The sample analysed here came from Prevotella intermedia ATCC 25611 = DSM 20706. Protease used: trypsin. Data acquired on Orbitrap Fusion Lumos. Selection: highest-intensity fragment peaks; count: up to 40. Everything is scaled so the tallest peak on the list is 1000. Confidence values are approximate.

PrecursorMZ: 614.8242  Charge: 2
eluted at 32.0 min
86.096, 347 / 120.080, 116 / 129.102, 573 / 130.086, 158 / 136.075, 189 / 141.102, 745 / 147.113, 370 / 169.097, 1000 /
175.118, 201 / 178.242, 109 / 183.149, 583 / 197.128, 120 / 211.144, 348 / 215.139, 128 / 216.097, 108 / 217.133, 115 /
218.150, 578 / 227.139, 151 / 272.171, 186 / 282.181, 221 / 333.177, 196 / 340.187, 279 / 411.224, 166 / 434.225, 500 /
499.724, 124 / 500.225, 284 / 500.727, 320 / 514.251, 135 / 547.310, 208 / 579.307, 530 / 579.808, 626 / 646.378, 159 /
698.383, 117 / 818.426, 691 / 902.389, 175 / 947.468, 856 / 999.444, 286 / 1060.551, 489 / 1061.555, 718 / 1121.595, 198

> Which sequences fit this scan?
APLEGDVITDAK
Confidence: 0.99

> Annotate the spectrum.
86.096 imm. L/I; 129.102 y1-H2O; 130.086 y1-NH3; 141.102 a2; 147.113 y1; 169.097 b2; 183.149 internal PL-CO; 197.128 internal IT-H2O; 211.144 internal PL; 215.139 internal IT; 218.150 y2; 282.181 b3; 333.177 y3; 340.187 internal PLE; 411.224 b4; 434.225 y4; 547.310 y5; 579.307 y11^2; 579.808 y11^2 M+1; 646.378 y6; 818.426 y8; 947.468 y9; 1060.551 y10

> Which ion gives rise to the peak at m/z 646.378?
The ion at m/z 646.378 is y6, corresponding to the last 6 residues (VITDAK), charge 1+.

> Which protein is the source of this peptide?
Multifunctional fusion protein (secD, A0A2G8I9Q0), residues 378 to 389 (shared; other genes: 1).

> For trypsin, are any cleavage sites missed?
Zero.